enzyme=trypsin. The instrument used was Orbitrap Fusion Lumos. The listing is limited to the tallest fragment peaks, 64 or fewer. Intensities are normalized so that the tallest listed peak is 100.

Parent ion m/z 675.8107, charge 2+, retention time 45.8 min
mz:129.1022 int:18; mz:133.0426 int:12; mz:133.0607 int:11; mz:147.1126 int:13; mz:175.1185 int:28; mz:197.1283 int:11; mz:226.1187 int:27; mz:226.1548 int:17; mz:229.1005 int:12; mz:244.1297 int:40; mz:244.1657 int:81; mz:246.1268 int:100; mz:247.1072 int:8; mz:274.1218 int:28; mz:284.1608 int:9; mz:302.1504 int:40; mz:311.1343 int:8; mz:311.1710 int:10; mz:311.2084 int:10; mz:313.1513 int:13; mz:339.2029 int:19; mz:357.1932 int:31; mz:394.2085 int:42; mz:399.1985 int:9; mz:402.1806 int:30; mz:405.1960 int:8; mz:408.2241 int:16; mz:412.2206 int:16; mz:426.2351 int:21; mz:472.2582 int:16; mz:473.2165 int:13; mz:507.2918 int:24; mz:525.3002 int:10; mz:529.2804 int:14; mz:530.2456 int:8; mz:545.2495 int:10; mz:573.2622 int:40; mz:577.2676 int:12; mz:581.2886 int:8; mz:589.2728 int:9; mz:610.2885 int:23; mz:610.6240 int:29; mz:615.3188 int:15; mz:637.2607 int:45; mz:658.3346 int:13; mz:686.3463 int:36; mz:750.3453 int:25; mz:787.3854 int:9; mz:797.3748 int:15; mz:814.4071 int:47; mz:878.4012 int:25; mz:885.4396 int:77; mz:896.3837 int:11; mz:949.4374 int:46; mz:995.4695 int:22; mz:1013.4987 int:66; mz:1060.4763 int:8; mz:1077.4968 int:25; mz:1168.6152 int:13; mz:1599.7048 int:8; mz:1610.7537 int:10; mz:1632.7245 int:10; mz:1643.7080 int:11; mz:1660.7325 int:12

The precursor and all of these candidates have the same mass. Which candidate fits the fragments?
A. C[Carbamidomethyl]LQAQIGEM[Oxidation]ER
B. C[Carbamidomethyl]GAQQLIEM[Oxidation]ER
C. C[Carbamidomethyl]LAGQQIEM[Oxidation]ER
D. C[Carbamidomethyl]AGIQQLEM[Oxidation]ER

Chosen: A (C[Carbamidomethyl]LQAQIGEM[Oxidation]ER). Matching the b and y ions to the spectrum gives 9 for A, 1 for B, 6 for C and 4 for D.

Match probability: 0.99
Labelled peaks:
246.13: a2
885.44: y8-CH4SO
1013.50: y9-CH4SO
814.41: y7-CH4SO
949.44: y8
637.26: y5
573.26: y5-CH4SO
686.35: y6-CH4SO
402.18: b3
274.12: b2
175.12: y1
750.35: y6
878.40: y7
1077.50: y9
473.22: b4
133.04: a1
530.25: y9-H2O^2+
1060.48: y9-NH3